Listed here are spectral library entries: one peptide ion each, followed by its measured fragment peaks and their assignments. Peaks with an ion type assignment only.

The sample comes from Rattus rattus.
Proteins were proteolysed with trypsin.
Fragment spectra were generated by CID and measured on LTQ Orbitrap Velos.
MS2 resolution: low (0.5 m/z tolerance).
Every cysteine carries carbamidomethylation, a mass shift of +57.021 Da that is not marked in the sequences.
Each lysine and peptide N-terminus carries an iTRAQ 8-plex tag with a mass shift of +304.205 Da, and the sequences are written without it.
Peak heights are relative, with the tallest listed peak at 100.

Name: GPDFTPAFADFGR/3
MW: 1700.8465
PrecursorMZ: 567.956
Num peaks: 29
356.94 4 y6++
379.31 23 y3
380.36 3 y3 iso1
411.91 28 b5++
440.95 100 y8++
451.38 16 b6-H2O++
460.43 4 b6++
486.89 7 b7-H2O++
491.42 6 y9++
494.27 19 y4
495.66 13 b7++
574.36 11 b3
575.32 2 b3 iso1
604.98 11 b9++
653.56 4 b10-H2O++
712.43 29 y6
713.41 9 y6 iso1
721.47 21 b4
722.48 5 b4 iso1
783.45 9 y7
784.45 3 y7 iso1
804.52 7 b5-H2O
805.51 2 b5-H2O iso1
822.52 54 b5
823.54 13 b5 iso1
880.53 39 y8
881.51 16 y8 iso1
990.56 7 b7
991.56 2 b7 iso1
Certainty: 0.99

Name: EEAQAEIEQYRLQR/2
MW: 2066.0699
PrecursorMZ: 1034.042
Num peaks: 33
416.31 18 y3
434.30 45 b1
535.39 12 a2
563.28 63 b2
564.36 21 b2 iso1
634.34 33 b3
753.13 36 y12++
762.47 68 b4
817.72 52 y13++
833.51 44 b5
846.55 26 y6-NH3
847.55 12 y6-NH3 iso1
863.59 43 y6
864.58 19 y6 iso1
947.16 33 b13++
962.54 100 b6
963.54 23 b6 iso1
975.53 16 y7-NH3
1075.59 25 b7
1088.58 13 y8-NH3
1105.66 39 y8
1106.62 18 y8 iso1
1204.61 47 b8
1205.63 19 b8 iso1
1217.69 13 y9-NH3
1332.62 14 b9
1477.72 12 b10-H2O
1504.79 19 y12
1505.76 16 y12 iso1
1651.76 14 b11
1865.02 15 a13
1893.07 22 b13
1894.02 21 b13 iso1
Certainty: 0.99